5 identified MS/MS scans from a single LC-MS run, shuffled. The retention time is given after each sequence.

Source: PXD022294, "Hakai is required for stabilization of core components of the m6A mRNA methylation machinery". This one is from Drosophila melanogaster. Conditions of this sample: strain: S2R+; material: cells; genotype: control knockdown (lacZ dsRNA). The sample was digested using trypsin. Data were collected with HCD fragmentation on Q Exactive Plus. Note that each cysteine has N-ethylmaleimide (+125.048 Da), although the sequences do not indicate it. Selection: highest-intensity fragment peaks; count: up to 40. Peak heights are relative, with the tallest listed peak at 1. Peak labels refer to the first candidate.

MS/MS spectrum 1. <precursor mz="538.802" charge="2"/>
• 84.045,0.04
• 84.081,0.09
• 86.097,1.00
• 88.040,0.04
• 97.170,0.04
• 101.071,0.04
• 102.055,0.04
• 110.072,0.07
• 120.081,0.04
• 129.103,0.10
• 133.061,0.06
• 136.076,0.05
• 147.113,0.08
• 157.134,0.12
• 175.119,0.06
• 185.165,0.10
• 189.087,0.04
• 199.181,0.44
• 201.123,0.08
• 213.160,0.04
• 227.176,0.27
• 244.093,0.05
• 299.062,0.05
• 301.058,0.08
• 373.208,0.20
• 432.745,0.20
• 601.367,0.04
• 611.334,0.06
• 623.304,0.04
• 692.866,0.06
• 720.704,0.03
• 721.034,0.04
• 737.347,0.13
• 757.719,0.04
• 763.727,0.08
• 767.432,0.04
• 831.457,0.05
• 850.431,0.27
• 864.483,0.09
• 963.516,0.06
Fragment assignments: 147.11 = y1, 373.21 = y3, 623.30 = y5, 737.35 = y6, 850.43 = y7, 963.52 = y8, 227.18 = b2, 129.10 = y1-H2O, 199.18 = a2, 84.05 = immonium E-H2O, 84.08 = immonium K-NH3, 86.10 = immonium L/I, 102.06 = immonium E, 136.08 = immonium Y
Top hit: ILINSYPEK
Confidence: near certain
Elution time: 92.5 minutes

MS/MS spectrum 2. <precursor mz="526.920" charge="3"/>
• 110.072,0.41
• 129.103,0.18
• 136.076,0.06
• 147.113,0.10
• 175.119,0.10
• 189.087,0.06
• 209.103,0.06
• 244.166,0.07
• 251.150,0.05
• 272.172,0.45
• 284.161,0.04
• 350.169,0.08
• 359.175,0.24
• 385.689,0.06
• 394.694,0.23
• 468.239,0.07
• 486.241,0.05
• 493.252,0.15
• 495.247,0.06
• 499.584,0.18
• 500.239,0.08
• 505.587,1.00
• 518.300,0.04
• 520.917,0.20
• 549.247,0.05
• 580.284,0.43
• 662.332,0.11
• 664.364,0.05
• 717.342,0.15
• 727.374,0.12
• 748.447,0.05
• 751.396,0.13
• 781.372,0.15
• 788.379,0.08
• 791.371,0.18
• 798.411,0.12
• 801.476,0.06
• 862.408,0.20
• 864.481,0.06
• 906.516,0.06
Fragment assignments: 175.12 = y1, 493.25 = y4, 580.28 = y5, 717.34 = y6, 359.18 = y6²⁺, 788.38 = y7, 394.69 = y7²⁺, 549.25 = b5, 662.33 = b6, 791.37 = b7, 862.41 = b8, 500.24 = b9²⁺, 350.17 = y6-H2O²⁺, 385.69 = y7-H2O²⁺, 727.37 = b7-CH4SO, 798.41 = b8-CH4SO, 505.59 = prec-CH4SO³⁺, 520.92 = prec-H2O³⁺, 209.10 = internal AH, 110.07 = immonium H
Top hit: RM(ox)TGSLEAHSNGFR
Confidence: near certain
Elution time: 41.7 minutes

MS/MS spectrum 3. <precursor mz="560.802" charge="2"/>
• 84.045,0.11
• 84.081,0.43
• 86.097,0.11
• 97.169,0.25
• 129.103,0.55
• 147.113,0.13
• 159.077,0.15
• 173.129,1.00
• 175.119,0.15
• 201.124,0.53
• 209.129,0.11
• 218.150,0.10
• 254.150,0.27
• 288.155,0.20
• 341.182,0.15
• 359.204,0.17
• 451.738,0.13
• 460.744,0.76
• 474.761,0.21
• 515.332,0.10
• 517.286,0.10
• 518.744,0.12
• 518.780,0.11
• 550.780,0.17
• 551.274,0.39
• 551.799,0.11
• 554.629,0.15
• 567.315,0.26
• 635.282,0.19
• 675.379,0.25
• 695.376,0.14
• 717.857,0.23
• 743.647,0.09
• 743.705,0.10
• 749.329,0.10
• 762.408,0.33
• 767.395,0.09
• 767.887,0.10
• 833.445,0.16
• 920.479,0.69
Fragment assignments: 175.12 = y1, 359.20 = y3, 675.38 = y6, 833.45 = y8, 920.48 = y9, 460.74 = y9²⁺, 517.29 = y10²⁺, 201.12 = b2, 288.16 = b3, 451.74 = y9-H2O²⁺, 341.18 = b4-H2O, 173.13 = a2, 551.80 = prec-H2O²⁺, 159.08 = internal SA, 84.08 = immonium K-NH3, 86.10 = immonium L/I
Top hit: SISASSTKPSR
Confidence: near certain
Elution time: 18.6 minutes

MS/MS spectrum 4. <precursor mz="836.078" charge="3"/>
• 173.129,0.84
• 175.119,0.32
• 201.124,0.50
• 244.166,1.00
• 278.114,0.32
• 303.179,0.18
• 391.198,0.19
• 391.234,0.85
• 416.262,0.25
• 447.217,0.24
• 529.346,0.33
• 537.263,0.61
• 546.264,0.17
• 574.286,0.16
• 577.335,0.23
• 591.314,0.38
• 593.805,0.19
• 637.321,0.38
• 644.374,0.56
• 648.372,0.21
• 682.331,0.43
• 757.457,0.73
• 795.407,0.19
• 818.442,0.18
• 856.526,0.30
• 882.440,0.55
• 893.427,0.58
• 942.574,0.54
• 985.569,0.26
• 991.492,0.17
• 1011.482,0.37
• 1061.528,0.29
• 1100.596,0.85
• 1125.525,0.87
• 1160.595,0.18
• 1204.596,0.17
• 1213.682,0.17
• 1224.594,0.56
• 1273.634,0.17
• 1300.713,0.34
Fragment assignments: 244.17 = y2, 391.23 = y3, 577.34 = y5, 648.37 = y6, 795.41 = y7, 882.44 = y8, 1011.48 = y9, 1125.53 = y10, 1224.59 = y11, 201.12 = b2, 591.31 = b5, 818.44 = y8-CH4SO, 1061.53 = y10-CH4SO, 1160.60 = y11-CH4SO, 574.29 = b5-NH3, 991.49 = b9-H2O, 173.13 = a2, 278.11 = internal YN, 391.20 = internal IYN
Top hit: SIYNLMSSLSSVVNESM(ox)ASVFPK
Confidence: near certain
Elution time: 215.5 minutes

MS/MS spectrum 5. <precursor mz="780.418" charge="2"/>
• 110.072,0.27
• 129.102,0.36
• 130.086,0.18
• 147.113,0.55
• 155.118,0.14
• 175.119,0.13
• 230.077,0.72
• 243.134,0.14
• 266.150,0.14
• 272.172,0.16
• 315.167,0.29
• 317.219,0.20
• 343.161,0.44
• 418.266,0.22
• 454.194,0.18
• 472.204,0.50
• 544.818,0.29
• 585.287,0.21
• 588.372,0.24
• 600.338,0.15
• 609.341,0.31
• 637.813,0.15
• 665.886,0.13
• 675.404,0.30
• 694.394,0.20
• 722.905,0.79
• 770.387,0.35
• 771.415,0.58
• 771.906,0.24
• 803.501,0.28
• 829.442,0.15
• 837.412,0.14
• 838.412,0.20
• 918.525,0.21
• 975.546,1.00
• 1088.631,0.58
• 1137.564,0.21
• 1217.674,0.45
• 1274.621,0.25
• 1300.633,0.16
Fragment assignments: 147.11 = y1, 317.22 = y3, 418.27 = y4, 588.37 = y6, 675.40 = y7, 803.50 = y8, 918.53 = y9, 975.55 = y10, 1088.63 = y11, 544.82 = y11²⁺, 1217.67 = y12, 609.34 = y12²⁺, 665.89 = y13²⁺, 694.39 = y14²⁺, 722.91 = y15²⁺, 230.08 = b3, 343.16 = b4, 472.20 = b5, 585.29 = b6, 1300.63 = b14, 129.10 = y1-H2O, 130.09 = y1-NH3, 600.34 = y12-H2O²⁺, 454.19 = b5-H2O, 315.17 = a4, 771.42 = prec-H2O²⁺, 771.91 = prec-NH3²⁺, 243.13 = internal LE
Top hit: DGGLELGDKSGLTGIK
Confidence: near certain
Elution time: 118.3 minutes